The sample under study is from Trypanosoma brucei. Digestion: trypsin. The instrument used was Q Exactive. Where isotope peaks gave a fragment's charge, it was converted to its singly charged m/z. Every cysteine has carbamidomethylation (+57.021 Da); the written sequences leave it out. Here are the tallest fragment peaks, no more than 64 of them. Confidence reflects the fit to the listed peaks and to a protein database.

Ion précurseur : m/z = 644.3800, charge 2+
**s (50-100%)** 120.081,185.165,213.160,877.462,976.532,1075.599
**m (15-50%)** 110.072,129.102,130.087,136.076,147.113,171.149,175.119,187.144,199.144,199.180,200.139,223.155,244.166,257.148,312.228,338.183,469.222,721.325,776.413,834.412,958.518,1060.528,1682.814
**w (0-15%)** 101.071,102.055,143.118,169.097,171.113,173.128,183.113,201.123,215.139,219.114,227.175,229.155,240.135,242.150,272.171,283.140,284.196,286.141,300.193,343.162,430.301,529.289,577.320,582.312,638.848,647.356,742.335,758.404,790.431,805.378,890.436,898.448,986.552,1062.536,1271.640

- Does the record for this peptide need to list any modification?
  No, none to report.

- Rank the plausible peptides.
  LVVVTGSSDGLIK
Match confidence: 0.99

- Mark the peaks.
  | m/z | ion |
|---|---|
| 147.113 | y1 |
| 430.301 | y4 |
| 776.413 | y8 |
| 877.462 | y9 |
| 976.532 | y10 |
| 1075.599 | y11 |
| 213.160 | b2 |
| 312.228 | b3 |
| 129.102 | y1-H2O |
| 130.087 | y1-NH3 |
| 758.404 | y8-H2O |
| 958.518 | y10-H2O |
| 185.165 | a2 |
| 143.118 | internal GL-CO |
| 171.113 | internal GL |
| 171.149 | internal VV-CO |
| 173.128 | internal VT-CO |
| 183.113 | internal VT-H2O |
| 199.144 | internal VV |
| 199.180 | internal LI-CO |
| 201.123 | internal VT |
| 227.175 | internal LI |
| 284.196 | internal GLI |
| 286.141 | internal DGL |
| 300.193 | internal VVT |